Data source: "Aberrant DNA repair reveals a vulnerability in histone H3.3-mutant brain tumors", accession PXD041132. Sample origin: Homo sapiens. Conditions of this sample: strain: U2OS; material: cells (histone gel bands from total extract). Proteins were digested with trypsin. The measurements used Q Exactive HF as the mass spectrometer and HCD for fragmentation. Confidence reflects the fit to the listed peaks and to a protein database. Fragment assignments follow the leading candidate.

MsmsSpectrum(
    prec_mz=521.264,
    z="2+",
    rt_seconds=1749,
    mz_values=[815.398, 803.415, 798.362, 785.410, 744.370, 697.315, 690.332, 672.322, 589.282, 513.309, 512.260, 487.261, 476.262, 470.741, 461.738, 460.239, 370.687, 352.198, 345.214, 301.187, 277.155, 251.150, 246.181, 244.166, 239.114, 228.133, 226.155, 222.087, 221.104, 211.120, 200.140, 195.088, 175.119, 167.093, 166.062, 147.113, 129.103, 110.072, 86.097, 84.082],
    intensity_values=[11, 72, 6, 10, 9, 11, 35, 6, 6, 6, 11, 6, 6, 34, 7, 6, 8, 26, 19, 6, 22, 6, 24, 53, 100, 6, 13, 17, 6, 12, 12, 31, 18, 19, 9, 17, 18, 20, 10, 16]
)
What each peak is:
m/z 147.113: y(1)+ +K
m/z 244.166: y(2)+ +P
m/z 345.214: y(3)+ +T
m/z 460.239: y(4)+ +D
m/z 589.282: y(5)+ +E
m/z 690.332: y(6)+ +T
m/z 803.415: y(7)+ +L
m/z 470.741: y(8)++ +H
m/z 239.114: b(2)+ +TH
m/z 352.198: b(3)+ +L
m/z 697.315: b(6)+ +TED
m/z 798.362: b(7)+ +T
m/z 129.103: y(1)-H2O+
m/z 226.155: y(2)-H2O+
m/z 672.322: y(6)-H2O+
m/z 785.410: y(7)-H2O+
m/z 461.738: y(8)-H2O++
m/z 221.104: b(2)-H2O+
m/z 211.120: a(2)+
m/z 512.260: precursor-H2O++
m/z 251.150: int(HL)
m/z 84.082: Imm-K-NH3
m/z 86.097: Imm-L/I
m/z 110.072: Imm-H
Putative peptide: THLTEDTPK
Probability: 0.99
PTMs: none | Calculated monoisotopic mass: 1040.5138 Da | Intensity explained: 71% | Backbone bonds with an ion: 8 of 8 | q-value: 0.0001 | Protein match: Sterol-4-alpha-carboxylate 3-dehydrogenase, decarboxylating (NSDHL, Q15738) | Residues: 16-24 | Residues the ladder does not order: none